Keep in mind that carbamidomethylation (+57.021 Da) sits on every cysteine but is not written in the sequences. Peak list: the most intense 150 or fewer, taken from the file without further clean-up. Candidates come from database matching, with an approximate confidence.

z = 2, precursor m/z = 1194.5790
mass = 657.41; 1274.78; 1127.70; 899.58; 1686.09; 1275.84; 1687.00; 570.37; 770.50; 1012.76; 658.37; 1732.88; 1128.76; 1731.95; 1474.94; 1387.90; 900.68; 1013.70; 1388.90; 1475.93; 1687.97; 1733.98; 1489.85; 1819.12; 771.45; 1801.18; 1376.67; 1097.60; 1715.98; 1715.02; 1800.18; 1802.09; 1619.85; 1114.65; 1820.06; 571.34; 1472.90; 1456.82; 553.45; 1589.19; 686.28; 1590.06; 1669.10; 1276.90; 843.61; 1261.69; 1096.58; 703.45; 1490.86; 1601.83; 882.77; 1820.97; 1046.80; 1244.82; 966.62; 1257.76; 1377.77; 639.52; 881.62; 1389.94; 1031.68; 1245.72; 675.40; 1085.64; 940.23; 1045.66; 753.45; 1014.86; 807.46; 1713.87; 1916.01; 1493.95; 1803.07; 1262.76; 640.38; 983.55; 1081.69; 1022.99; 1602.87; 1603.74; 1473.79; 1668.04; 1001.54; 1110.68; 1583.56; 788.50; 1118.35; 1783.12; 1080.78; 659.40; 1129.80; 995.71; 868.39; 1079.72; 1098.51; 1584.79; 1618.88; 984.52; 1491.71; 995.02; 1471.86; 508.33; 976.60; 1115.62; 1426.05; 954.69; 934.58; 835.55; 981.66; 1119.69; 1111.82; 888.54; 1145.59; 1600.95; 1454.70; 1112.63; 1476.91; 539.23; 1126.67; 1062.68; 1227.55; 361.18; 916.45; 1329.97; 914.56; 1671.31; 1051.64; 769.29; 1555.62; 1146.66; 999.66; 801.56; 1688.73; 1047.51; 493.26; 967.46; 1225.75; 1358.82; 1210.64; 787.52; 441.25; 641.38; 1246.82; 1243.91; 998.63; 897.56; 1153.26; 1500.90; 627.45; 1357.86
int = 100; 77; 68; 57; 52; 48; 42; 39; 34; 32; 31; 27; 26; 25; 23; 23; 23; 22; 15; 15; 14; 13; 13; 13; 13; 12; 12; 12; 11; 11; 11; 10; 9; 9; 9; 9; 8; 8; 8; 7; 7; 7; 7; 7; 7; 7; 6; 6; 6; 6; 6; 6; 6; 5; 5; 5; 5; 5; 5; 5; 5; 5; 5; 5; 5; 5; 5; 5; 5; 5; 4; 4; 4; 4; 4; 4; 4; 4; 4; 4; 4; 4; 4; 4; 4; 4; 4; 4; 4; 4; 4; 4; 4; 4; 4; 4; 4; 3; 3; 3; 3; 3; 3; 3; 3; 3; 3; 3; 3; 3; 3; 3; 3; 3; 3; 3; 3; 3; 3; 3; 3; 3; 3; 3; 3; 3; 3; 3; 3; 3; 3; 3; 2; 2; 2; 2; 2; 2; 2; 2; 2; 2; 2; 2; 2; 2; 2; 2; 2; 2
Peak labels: y6 (657.41), y11 (1274.78), y10 (1127.70), y8 (899.58), y15 (1686.09), y11 isotope (1275.84), y15 isotope (1687.00), y5 (570.37), y7 (770.50), y9 (1012.76), y6 isotope (658.37), b14 isotope (1732.88), y10 isotope (1128.76), b14 (1731.95), y13 (1474.94), y12 (1387.90), y8 isotope (900.68), y9 isotope (1013.70), y12 isotope (1388.90), y13 isotope (1475.93), b12 (1489.85), b15 (1819.12), y7 isotope (771.45), y16 isotope (1801.18), b11 (1376.67), b9-NH3 (1097.60), b14-NH3 isotope (1715.98), b14-NH3 (1715.02), y16 (1800.18), b9 (1114.65), b15 isotope (1820.06), b12-NH3 (1472.90), y13-H2O (1456.82), y5-NH3 (553.45), b10 (1261.69), b9-H2O (1096.58), b5 (703.45), b12 isotope (1490.86), b13-NH3 (1601.83), y11-NH3 (1257.76), b11 isotope (1377.77), y6-H2O (639.52), y8-H2O (881.62), a5 (675.40), b14-H2O (1713.87), b16 (1916.01), b10 isotope (1262.76), b8-H2O (983.55), b13-NH3 isotope (1602.87), b12-NH3 isotope (1473.79), y15-H2O (1668.04), b8 (1001.54), y10-NH3 (1110.68), y9-NH3 (995.71), b9-NH3 isotope (1098.51), b13 (1618.88), b12-H2O (1471.86), b9 isotope (1115.62), y10-NH3 isotope (1111.82), b7 (914.56), b7-NH3 (897.56)
Ranked matches:
- YYFDNPNSLFDLEISPLANR: 0.99
Chemical formula: C110H158N26O34; Calculated mass: 2387.1434 Da; Explained intensity: 74%; Backbone bonds with an ion: 12 of 19; Taxon: Mesomycoplasma hyopneumoniae; Observed mass: 2387.143 Da

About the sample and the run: Organisms in this study: Mesomycoplasma hyopneumoniae 232 and Mycoplasma feriruminatoris. Sample conditions: strain: 232; material: cells; medium: Hayflick medium without glucose with 0.5% sodium pyruvate; time: 48 h growth. Proteolytic enzyme: trypsin. Instrument and fragmentation method: LTQ Orbitrap Velos, CID. Fragment m/z values are accurate only to about 0.5.